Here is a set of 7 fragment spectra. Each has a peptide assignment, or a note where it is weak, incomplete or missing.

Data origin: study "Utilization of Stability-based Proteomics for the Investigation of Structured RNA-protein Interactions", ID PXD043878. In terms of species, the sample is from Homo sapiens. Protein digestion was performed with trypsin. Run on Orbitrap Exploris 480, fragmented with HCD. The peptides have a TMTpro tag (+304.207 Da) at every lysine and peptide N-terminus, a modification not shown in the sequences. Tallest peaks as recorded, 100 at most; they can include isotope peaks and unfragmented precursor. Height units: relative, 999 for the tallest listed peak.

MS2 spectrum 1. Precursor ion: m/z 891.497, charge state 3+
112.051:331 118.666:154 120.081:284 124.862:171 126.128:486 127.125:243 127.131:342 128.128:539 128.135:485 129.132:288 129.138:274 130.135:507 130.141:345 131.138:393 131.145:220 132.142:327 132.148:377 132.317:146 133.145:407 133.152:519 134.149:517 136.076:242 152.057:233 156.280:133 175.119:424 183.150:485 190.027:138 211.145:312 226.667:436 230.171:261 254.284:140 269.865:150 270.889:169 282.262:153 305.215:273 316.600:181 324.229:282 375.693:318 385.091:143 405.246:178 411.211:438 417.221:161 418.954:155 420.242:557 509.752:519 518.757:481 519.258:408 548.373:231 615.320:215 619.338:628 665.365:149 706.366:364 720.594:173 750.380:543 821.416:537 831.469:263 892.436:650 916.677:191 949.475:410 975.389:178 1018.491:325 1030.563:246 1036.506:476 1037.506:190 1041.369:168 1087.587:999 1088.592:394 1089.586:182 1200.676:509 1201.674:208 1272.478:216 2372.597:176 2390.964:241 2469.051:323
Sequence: N[Deamidated]AQMAQSPILLLGGAASTLLQNR
Estimated confidence: firm
Mods: deamidation on N1
Matched intensity: 58%
Observed mass: 2671.469 Da
Peak identities: 126.128 = tag reporter, 127.125 = tag reporter, 127.131 = tag reporter, 128.128 = tag reporter, 128.135 = tag reporter, 129.132 = tag reporter, 129.138 = tag reporter, 130.135 = tag reporter, 130.141 = tag reporter, 131.138 = tag reporter, 131.145 = tag reporter, 132.142 = tag reporter, 132.148 = tag reporter, 133.145 = tag reporter, 133.152 = tag reporter, 134.149 = tag reporter, 175.119 = y1, 305.215 = intact tag, 324.229 = int PIL, 417.221 = y3, 420.242 = b1, 619.338 = b3, 750.380 = b4, 821.416 = b5, 831.469 = y7, 949.475 = b6, 1018.491 = b7-H2O, 1030.563 = y10, 1036.506 = b7, 1037.506 = b7 isotope, 1087.587 = y11, 1088.592 = y11 isotope, 1089.586 = y11 2nd isotope, 1200.676 = y12, 1201.674 = y12 isotope

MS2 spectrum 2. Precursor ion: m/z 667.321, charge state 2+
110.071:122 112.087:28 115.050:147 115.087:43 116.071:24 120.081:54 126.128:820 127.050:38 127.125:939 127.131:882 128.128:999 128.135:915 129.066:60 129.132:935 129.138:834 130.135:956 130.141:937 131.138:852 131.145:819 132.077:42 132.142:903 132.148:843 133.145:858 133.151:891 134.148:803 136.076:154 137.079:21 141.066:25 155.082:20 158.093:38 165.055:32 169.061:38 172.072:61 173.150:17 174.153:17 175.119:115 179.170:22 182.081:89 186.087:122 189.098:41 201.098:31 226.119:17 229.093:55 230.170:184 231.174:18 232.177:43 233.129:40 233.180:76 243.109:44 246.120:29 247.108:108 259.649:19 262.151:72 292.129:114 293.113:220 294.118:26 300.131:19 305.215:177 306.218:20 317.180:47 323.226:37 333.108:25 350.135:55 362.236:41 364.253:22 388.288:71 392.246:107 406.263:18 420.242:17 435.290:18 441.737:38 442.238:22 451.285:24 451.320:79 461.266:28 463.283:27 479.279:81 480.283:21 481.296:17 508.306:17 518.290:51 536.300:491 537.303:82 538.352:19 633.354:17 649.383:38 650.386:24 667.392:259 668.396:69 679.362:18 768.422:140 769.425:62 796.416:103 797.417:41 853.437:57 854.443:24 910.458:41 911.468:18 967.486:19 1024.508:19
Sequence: SSGPYGGGGQY
Estimated confidence: firm
Mods: only the fixed ones
Matched intensity: 87%
Observed mass: 1332.627 Da
Peak identities: 126.128 = tag reporter, 127.125 = tag reporter, 127.131 = tag reporter, 128.128 = tag reporter, 128.135 = tag reporter, 129.132 = tag reporter, 129.138 = tag reporter, 130.135 = tag reporter, 130.141 = tag reporter, 131.138 = tag reporter, 131.145 = tag reporter, 132.142 = tag reporter, 132.148 = tag reporter, 133.145 = tag reporter, 133.151 = tag reporter, 134.148 = tag reporter, 136.076 = imm(Y), 137.079 = imm(Y) isotope, 172.072 = int GGG, 182.081 = y1, 229.093 = int GGGG, 243.109 = int GGQ, 292.129 = y2-H2O, 293.113 = y2-NH3, 294.118 = y2-NH3 isotope, 300.131 = int GGGQ, 305.215 = intact tag, 306.218 = intact tag isotope, 350.135 = y3-NH3, 364.253 = a1, 392.246 = b1, 451.285 = a2, 461.266 = b2-H2O, 479.279 = b2, 480.283 = b2 isotope, 508.306 = a3, 518.290 = b3-H2O, 536.300 = b3, 537.303 = b3 isotope, 633.354 = b4, 768.422 = a5, 769.425 = a5 isotope, 796.416 = b5, 797.417 = b5 isotope, 853.437 = b6, 854.443 = b6 isotope, 910.458 = b7, 911.468 = b7 isotope, 967.486 = b8, 1024.508 = b9

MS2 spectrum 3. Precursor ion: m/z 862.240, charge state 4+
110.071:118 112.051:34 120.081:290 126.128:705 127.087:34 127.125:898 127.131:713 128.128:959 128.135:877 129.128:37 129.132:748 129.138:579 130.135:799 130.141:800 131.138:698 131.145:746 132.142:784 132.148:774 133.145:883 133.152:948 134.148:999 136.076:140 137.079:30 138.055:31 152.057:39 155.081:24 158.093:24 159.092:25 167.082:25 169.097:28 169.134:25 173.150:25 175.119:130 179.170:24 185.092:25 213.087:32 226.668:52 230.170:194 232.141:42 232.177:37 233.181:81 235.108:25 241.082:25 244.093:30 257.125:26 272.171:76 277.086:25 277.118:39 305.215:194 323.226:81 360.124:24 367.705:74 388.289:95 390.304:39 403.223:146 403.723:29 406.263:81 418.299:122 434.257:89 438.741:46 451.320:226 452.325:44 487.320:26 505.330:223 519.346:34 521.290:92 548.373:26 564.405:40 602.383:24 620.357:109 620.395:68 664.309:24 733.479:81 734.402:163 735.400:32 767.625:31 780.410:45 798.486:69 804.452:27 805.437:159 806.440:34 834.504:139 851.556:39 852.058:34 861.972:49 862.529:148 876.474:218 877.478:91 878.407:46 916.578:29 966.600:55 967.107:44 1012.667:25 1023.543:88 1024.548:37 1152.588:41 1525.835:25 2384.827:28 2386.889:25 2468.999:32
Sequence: ESVNAAFEM[Oxidation]TLTEGSKLEKK selected as M+1
Estimated confidence: firm
Mods: oxidation on M9
Matched intensity: 82%
Observed mass: 3444.931 Da (M+1 peak)
Peak identities: 120.081 = imm(F), 126.128 = tag reporter, 127.125 = tag reporter, 127.131 = tag reporter, 128.128 = tag reporter, 128.135 = tag reporter, 129.128 = tag reporter, 129.132 = tag reporter, 129.138 = tag reporter, 130.135 = tag reporter, 130.141 = tag reporter, 131.138 = tag reporter, 131.145 = tag reporter, 132.142 = tag reporter, 132.148 = tag reporter, 133.145 = tag reporter, 133.152 = tag reporter, 134.148 = tag reporter, 257.125 = int NAA, 305.215 = intact tag, 406.263 = a1, 434.257 = b1, 451.320 = y1, 452.325 = y1 isotope, 521.290 = b2, 620.357 = b3, 734.402 = b4, 735.400 = b4 isotope, 805.437 = b5, 806.440 = b5 isotope, 851.556 = y7++, 852.058 = y7++ isotope, 876.474 = b6, 877.478 = b6 isotope, 966.600 = y9++, 967.107 = y9++ isotope, 1012.667 = y3, 1023.543 = b7, 1024.548 = b7 isotope, 1152.588 = b8

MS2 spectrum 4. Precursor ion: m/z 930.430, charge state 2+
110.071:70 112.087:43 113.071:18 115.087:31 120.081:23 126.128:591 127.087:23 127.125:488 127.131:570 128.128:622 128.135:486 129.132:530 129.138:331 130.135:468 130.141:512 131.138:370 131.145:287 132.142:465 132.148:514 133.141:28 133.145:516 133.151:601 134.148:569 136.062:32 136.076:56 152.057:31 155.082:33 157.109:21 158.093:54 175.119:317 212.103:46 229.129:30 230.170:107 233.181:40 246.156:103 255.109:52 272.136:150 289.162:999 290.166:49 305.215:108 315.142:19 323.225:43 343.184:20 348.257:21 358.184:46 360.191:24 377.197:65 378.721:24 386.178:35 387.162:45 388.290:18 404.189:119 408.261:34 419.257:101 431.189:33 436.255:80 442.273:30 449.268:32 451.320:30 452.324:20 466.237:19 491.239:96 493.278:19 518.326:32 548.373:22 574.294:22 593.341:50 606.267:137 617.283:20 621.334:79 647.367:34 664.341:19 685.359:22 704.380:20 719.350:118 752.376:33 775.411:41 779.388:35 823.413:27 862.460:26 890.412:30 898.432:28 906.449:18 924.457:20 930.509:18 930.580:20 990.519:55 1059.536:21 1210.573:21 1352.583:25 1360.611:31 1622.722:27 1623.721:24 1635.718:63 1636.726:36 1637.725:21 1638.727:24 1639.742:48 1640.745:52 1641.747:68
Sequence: MGQMAM[Oxidation]GGAMGIN[Deamidated]NR
Estimated confidence: good
Mods: oxidation on M6 and deamidation on N13
Matched intensity: 81%
Observed mass: 1858.845 Da
Peak identities: 112.087 = imm(R-NH3), 126.128 = tag reporter, 127.125 = tag reporter, 127.131 = tag reporter, 128.128 = tag reporter, 128.135 = tag reporter, 129.132 = tag reporter, 129.138 = tag reporter, 130.135 = tag reporter, 130.141 = tag reporter, 131.138 = tag reporter, 131.145 = tag reporter, 132.142 = tag reporter, 132.148 = tag reporter, 133.141 = tag reporter, 133.145 = tag reporter, 133.151 = tag reporter, 134.148 = tag reporter, 157.109 = y1-H2O, 158.093 = y1-NH3, 175.119 = y1, 272.136 = y2-NH3, 289.162 = y2, 290.166 = y2 isotope, 305.215 = intact tag, 386.178 = y3-H2O, 387.162 = y3-NH3, 404.189 = y3, 408.261 = a1, 436.255 = b1, 493.278 = b2, 574.294 = y5, 593.341 = a3, 621.334 = b3, 752.376 = b4, 823.413 = b5, 890.412 = y9, 898.432 = p-CH4SO++, 906.449 = b6-CH4SO, 1360.611 = y14-CH4SO

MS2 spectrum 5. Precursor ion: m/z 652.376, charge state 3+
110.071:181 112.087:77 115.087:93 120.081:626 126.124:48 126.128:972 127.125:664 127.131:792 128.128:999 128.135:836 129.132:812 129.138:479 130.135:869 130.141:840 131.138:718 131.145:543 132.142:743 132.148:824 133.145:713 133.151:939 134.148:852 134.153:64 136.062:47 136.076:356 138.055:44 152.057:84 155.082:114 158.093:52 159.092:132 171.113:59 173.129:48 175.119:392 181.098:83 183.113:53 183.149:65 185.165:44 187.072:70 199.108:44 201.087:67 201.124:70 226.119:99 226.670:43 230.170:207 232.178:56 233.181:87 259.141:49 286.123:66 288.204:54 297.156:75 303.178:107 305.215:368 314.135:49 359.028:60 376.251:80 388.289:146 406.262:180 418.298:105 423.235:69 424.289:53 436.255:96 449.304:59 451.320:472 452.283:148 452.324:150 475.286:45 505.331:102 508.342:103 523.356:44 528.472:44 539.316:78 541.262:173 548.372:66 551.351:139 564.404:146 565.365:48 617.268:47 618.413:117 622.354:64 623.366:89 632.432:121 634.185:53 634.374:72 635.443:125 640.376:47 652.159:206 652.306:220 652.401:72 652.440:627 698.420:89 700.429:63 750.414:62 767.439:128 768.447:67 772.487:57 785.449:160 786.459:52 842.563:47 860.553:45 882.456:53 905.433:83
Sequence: TC[Dioxidation]ILDVNPQALK
Estimated confidence: good
Mods: dioxidation on C2
Matched intensity: 66%
Observed mass: 1954.106 Da
Peak identities: 126.124 = tag reporter, 126.128 = tag reporter, 127.125 = tag reporter, 127.131 = tag reporter, 128.128 = tag reporter, 128.135 = tag reporter, 129.132 = tag reporter, 129.138 = tag reporter, 130.135 = tag reporter, 130.141 = tag reporter, 131.138 = tag reporter, 131.145 = tag reporter, 132.142 = tag reporter, 132.148 = tag reporter, 133.145 = tag reporter, 133.151 = tag reporter, 134.148 = tag reporter, 134.153 = tag reporter, 305.215 = intact tag, 406.262 = b1, 451.320 = y1, 452.324 = y1 isotope, 541.262 = b2, 564.404 = y2, 618.413 = y3-NH3, 635.443 = y3, 860.553 = y5, 882.456 = b5

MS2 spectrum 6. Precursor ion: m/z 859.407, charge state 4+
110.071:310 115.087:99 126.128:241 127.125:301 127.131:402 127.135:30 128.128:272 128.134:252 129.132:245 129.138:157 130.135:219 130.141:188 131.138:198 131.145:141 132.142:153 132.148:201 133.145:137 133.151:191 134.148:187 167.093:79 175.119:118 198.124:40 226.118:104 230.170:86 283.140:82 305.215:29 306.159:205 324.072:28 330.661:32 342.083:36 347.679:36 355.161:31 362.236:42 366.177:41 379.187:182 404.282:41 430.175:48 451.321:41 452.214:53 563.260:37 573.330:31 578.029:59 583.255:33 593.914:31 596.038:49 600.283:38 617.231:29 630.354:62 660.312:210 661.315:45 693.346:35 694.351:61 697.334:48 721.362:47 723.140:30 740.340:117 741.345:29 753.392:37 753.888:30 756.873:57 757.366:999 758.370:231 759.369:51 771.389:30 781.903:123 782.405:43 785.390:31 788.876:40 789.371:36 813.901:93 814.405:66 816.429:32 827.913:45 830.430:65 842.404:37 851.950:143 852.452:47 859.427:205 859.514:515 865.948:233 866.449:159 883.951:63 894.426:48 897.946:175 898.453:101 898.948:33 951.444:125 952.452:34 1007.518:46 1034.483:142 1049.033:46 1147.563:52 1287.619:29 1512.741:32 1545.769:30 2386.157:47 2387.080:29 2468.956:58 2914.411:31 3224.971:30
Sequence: GM[Oxidation]QGPPGPRENQGPAP[Oxidation]QGMIM[Oxidation]GHPPQEMR
Estimated confidence: tentative
Observed mass: 3433.599 Da
Peak identities: 110.071 = imm(H), 126.128 = tag reporter, 127.125 = tag reporter, 127.131 = tag reporter, 127.135 = tag reporter, 128.128 = tag reporter, 128.134 = tag reporter, 129.132 = tag reporter, 129.138 = tag reporter, 130.135 = tag reporter, 130.141 = tag reporter, 131.138 = tag reporter, 131.145 = tag reporter, 132.142 = tag reporter, 132.148 = tag reporter, 133.145 = tag reporter, 133.151 = tag reporter, 134.148 = tag reporter, 175.119 = y1, 198.124 = int PQ-CO, 226.118 = int PQ, 283.140 = int QGP, 305.215 = intact tag, 306.159 = y2, 330.661 = y5++, 355.161 = int PQE, 362.236 = b1, 379.187 = y6++, 430.175 = int M[Oxidation]QGP, 452.214 = int PPQE, 563.260 = y4, 573.330 = b3-CH4SO, 583.255 = int PPQEM, 630.354 = b4-CH4SO, 660.312 = y5, 661.315 = y5 isotope, 694.351 = b4, 721.362 = b11++, 740.340 = y6-NH3, 741.345 = y6-NH3 isotope, 757.366 = y6, 758.370 = y6 isotope, 759.369 = y6 2nd isotope, 785.390 = b12++, 813.901 = b13++, 814.405 = b13++ isotope, 894.426 = y7, 897.946 = b15++, 898.453 = b15++ isotope, 898.948 = b15++ 2nd isotope, 951.444 = y8, 952.452 = y8 isotope, 1034.483 = y9-CH4SO, 1147.563 = y10-CH4SO

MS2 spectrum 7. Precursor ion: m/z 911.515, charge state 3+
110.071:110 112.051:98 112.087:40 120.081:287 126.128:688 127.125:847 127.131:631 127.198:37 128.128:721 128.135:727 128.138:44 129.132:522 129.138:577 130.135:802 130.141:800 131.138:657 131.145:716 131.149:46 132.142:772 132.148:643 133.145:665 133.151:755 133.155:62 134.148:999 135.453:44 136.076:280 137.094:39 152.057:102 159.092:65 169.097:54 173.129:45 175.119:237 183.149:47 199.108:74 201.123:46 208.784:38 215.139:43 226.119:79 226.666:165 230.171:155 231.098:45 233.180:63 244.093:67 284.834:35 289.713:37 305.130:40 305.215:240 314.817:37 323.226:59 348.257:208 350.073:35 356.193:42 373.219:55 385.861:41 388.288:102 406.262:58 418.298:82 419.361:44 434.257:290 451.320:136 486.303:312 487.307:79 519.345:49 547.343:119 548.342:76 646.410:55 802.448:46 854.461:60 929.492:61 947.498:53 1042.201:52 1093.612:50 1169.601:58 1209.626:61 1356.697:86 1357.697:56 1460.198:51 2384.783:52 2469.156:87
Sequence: EIPLAKDFYVAFQDLPTR selected as M+1
Estimated confidence: good
Mods: only the fixed ones
Matched intensity: 84%
Observed mass: 2731.523 Da (M+1 peak)
Peak identities: 112.087 = imm(R-NH3), 120.081 = imm(F), 126.128 = tag reporter, 127.125 = tag reporter, 127.131 = tag reporter, 128.128 = tag reporter, 128.135 = tag reporter, 128.138 = tag reporter, 129.132 = tag reporter, 129.138 = tag reporter, 130.135 = tag reporter, 130.141 = tag reporter, 131.138 = tag reporter, 131.145 = tag reporter, 131.149 = tag reporter, 132.142 = tag reporter, 132.148 = tag reporter, 133.145 = tag reporter, 133.151 = tag reporter, 133.155 = tag reporter, 134.148 = tag reporter, 136.076 = imm(Y), 175.119 = y1, 305.215 = intact tag, 356.193 = y3-NH3, 373.219 = y3, 406.262 = a1, 434.257 = b1, 486.303 = y4, 487.307 = y4 isotope, 519.345 = a2, 547.343 = b2, 548.342 = b2 isotope, 929.492 = y8-H2O, 947.498 = y8, 1209.626 = y10, 1356.697 = y11, 1357.697 = y11 isotope